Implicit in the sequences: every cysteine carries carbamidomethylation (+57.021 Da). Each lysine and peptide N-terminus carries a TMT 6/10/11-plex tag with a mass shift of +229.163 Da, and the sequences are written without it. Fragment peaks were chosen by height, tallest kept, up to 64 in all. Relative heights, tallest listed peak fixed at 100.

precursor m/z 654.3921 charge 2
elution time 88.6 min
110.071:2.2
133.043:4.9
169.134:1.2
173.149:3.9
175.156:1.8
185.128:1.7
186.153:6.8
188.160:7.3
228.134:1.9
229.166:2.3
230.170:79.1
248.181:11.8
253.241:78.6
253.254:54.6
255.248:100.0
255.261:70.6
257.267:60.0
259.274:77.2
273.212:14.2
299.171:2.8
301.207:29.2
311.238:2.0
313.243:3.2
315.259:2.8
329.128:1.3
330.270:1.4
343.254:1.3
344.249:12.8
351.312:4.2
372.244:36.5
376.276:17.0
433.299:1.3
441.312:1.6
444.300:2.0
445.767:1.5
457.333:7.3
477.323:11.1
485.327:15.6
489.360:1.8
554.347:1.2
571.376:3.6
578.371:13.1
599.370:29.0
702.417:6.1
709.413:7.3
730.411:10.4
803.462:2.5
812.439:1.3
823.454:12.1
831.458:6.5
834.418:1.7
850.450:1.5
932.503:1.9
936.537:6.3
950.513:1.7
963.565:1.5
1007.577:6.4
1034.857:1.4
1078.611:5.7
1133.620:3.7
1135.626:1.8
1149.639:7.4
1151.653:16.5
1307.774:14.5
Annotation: {"230.170": "tag ion", "273.212": "a1", "299.171": "internal ALN", "301.207": "b1", "344.249": "a2", "372.244": "b2", "376.276": "y1", "457.333": "a3", "477.323": "y2", "485.327": "b3", "571.376": "a4", "578.371": "y3", "599.370": "b4", "702.417": "a5", "709.413": "y4", "730.411": "b5", "803.462": "a6", "823.454": "y5", "831.458": "b6", "932.503": "b7", "936.537": "y6", "1007.577": "y7", "1307.774": "precursor"}
Putative peptide: AALNMTTK - 99%
PTMs: only the fixed ones; Elemental formula: C51[13C]8H104N12[15N]2O16S; Calculated mass: 1306.7685 Da; Error: +0.9 ppm; Matched intensity: 38%; Neutral mass: 1306.770 Da

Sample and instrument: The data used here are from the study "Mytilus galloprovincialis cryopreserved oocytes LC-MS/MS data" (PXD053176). Sample origin: Mytilus galloprovincialis. Sample details: material: oocytes; multiplexed conditions: seawater control, DMSO 1.5 M, ethylene glycol 1.5 M, each cryoprotectant with flash freezing or monitored slow freezing; fraction: 7. Peptides were produced with trypsin as the protease. The mass spectrometer was LTQ Orbitrap Elite.